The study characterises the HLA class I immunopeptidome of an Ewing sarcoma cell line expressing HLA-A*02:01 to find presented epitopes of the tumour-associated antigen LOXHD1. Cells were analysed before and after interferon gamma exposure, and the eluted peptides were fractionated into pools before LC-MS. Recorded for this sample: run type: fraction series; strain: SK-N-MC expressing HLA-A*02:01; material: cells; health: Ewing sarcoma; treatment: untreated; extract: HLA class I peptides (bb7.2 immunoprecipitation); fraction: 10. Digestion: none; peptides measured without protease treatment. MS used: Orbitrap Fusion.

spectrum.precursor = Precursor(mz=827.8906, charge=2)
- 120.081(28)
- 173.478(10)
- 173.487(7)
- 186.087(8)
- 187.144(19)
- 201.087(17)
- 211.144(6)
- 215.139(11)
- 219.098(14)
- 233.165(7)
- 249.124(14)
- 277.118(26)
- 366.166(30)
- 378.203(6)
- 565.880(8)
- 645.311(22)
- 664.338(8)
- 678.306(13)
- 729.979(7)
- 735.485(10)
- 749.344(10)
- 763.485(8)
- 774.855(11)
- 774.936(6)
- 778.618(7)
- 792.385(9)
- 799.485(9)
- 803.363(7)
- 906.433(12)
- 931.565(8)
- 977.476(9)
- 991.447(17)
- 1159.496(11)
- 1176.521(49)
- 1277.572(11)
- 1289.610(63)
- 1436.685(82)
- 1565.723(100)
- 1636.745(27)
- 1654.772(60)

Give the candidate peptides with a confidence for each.
TLYGDGAANQGQIFEA (99%)

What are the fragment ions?
mz,ion
1565.723,b15
1436.685,b14
1289.610,b13
1654.772,p
1176.521,b12
366.166,y3
120.081,immonium F
277.118,FE internal
187.144,a2
991.447,b10
201.087,y2-18
219.098,y2
249.124,FE-28 internal
678.306,b7
906.433,y8
215.139,b2
1159.496,b12-17
1277.572,y13
749.344,b8
977.476,y9
792.385,y7
186.087,AN internal
664.338,y6
378.203,b3

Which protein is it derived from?
Pyruvate dehydrogenase E1 component subunit alpha, somatic form, mitochondrial (PDHA1, P08559), residues 192 to 207.